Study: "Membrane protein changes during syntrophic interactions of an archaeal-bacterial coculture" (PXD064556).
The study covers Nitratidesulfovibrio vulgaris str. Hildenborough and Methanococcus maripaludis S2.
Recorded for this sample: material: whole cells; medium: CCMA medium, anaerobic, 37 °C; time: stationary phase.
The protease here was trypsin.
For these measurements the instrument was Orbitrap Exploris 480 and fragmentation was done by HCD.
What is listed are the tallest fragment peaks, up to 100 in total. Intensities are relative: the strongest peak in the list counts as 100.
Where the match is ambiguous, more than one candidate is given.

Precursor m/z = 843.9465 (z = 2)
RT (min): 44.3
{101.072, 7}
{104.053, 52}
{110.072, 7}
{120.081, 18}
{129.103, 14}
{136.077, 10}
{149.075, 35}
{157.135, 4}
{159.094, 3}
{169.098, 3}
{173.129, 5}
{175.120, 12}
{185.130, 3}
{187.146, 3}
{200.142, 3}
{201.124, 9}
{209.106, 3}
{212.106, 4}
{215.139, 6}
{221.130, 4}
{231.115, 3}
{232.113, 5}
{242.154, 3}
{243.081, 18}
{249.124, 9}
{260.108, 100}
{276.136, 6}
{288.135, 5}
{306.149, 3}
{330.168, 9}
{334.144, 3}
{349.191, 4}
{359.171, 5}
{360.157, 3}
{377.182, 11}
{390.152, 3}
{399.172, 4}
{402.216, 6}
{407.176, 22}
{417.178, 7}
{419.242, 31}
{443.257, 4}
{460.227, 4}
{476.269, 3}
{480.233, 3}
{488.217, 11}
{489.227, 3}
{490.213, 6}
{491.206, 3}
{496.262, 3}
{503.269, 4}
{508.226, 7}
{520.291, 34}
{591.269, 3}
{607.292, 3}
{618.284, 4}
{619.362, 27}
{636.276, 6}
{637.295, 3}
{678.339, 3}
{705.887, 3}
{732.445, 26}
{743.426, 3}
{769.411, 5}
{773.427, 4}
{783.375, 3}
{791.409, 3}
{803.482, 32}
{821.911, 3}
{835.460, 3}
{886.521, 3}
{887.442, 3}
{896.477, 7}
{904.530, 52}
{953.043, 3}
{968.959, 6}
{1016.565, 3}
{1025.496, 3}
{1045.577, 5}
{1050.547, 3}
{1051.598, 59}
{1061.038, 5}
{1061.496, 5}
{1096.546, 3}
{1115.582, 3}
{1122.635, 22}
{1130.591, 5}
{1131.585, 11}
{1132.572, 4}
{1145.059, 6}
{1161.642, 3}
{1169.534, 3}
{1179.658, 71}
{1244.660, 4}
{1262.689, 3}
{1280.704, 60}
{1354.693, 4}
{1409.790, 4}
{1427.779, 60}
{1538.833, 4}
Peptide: MQFTGAFTAIVTPFR (99%)
PTMs: none | Formula: C79H119N19O20S | Calculated mass: 1685.8599 Da | Precursor error: +11.0 ppm | Share of listed intensity explained: 73% | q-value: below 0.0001 | Source protein: 4-hydroxy-tetrahydrodipicolinate synthase (dapA, Q72AX2) | Position in protein: 1-15 | Observed mass: 1685.878 Da | Stretches of unproven order: M1-Q2, P13-F14
Matched peaks: [(260.108, "b2"), (1179.658, "y11"), (1280.704, "y12"), (1427.779, "y13"), (1051.598, "y9"), (904.530, "y8"), (104.053, "imm(M)"), (520.291, "y4"), (803.482, "y7"), (419.242, "y3"), (619.362, "y5"), (732.445, "y6"), (407.176, "b3"), (1122.635, "y10"), (243.081, "b2-NH3"), (120.081, "imm(F)"), (175.120, "y1"), (377.182, "internal QFT"), (201.124, "internal VT"), (249.124, "internal FT"), (101.072, "imm(Q)"), (508.226, "b4"), (276.136, "internal QF"), (402.216, "y3-NH3"), (490.213, "b4-H2O"), (769.411, "y14-H2O 2+"), (232.113, "a2"), (173.129, "internal VT-CO"), (359.171, "internal QFT-H2O"), (157.135, "internal AI-CO"), (503.269, "y4-NH3"), (221.130, "internal FT-CO"), (480.233, "a4"), (185.130, "internal AI"), (886.521, "y8-H2O"), (231.115, "internal FT-H2O"), (1161.642, "y11-H2O"), (1262.689, "y12-H2O"), (390.152, "b3-NH3")]